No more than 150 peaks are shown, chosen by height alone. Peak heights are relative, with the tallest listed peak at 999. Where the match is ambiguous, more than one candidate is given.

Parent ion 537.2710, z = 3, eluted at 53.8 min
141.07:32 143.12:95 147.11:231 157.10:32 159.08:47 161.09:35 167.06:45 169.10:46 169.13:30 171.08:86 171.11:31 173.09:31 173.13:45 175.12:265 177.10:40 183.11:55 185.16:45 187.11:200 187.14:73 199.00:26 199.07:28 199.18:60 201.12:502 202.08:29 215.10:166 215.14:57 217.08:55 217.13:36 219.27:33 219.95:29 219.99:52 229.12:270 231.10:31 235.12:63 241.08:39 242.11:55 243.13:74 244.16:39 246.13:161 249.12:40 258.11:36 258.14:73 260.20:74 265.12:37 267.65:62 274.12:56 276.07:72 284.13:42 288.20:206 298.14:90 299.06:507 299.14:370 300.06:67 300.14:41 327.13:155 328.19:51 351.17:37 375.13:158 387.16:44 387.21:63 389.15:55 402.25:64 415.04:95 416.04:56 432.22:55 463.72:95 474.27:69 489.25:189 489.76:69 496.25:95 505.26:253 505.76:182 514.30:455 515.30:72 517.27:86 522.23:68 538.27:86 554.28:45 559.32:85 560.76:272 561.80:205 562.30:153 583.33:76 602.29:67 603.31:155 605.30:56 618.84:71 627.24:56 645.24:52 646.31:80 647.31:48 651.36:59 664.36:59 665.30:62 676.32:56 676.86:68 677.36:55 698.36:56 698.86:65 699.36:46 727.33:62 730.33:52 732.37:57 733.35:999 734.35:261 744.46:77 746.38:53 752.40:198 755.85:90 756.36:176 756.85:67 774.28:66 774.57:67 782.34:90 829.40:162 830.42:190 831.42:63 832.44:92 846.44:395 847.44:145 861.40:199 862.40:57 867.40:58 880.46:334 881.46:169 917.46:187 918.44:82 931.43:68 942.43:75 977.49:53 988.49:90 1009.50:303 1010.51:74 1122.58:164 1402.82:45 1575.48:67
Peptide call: VDC[+57.0215]LIEQTHPEIR [confident, 99%]
Modified residues: carbamidomethylation on C3 | Formula: C68H112N20O23S | Matched intensity: 27% | Bond coverage: 10 of 12 | Protein match: 116 kDa U5 small nuclear ribonucleoprotein component (EFTUD2, Q15029) | Taxon: Homo sapiens | Order taken from the database: V1-D2, P10-E11
Ion assignments:
514.30  y4+
880.46  y7+
1009.50  y8+
175.12  y1+
505.26  y8++
288.20  y2+
561.80  y9++
187.11  a2+
752.40  y6+
505.76  y8++ 13C
881.46  y7+ 13C
215.10  b2+
1122.58  y9+
375.13  b3+
562.30  y9++ 13C
496.25  y8-H2O++
942.43  b8-NH3+
515.30  y4+ 13C
698.86  y11++ 13C
387.21  internal C[+57.0215]LI
651.36  y5+
698.36  y11++
432.22  y7-NH3++
389.15  internal DC[+57.0215]L
699.36  y11++ 13C2

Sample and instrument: Source species: Homo sapiens. Recorded for this sample: strain: NB4; material: cells; medium: RPMI-1640; method: label-free nanoLC-MS/MS, Q Exactive, Top10 HCD. MS/MS fragmentation: HCD.